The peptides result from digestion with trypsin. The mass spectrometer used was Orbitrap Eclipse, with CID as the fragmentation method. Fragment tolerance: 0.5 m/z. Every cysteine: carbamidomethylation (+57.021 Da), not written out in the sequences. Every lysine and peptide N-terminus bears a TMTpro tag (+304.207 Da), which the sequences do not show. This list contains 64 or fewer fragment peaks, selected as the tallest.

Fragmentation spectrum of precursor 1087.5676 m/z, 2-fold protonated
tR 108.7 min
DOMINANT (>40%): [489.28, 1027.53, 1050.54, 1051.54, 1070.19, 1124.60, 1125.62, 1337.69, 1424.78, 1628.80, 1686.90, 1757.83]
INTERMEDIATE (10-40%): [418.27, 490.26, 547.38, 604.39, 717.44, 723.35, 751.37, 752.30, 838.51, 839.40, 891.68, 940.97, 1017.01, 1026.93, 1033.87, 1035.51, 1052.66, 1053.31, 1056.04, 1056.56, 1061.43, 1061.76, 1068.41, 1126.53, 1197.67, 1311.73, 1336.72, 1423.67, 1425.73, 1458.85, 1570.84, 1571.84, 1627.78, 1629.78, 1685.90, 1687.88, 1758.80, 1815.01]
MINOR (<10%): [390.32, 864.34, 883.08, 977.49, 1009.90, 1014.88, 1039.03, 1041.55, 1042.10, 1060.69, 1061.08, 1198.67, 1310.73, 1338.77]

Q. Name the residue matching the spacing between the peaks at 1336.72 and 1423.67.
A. The step is 86.95; serine (S) has residue mass 87.03 and matches it.

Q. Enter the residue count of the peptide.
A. Its length is 16 residues.

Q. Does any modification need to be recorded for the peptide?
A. No modifications to list.

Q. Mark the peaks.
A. a1 at 390.32, b1 at 418.27, y4 at 489.28, y4 isotope at 490.26, b2 at 547.38, b3 or y5 at 604.39, y6 at 717.44, b4 at 751.37, b4 isotope at 752.30, b5 at 838.51, b5 isotope at 839.40, y7 at 864.34, y8 at 977.49, b7 at 1050.54, y9 at 1124.60, b8 at 1197.67, b8 isotope at 1198.67, b9 at 1310.73, y11 at 1336.72, y12 at 1423.67, y13 or b11 at 1570.84, y14 at 1627.78, b12 at 1685.90

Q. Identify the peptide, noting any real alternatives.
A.
- LEGFSPDFLFIDGAWR (99%)

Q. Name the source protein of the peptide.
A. Ribosomal-protein-S5p-alanine acetyltransferase (KY5_6831, A0A291QJE9), residues 152 to 167.

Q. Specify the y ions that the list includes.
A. y4, y6, y7, y8, y9, y11, y12 and y14.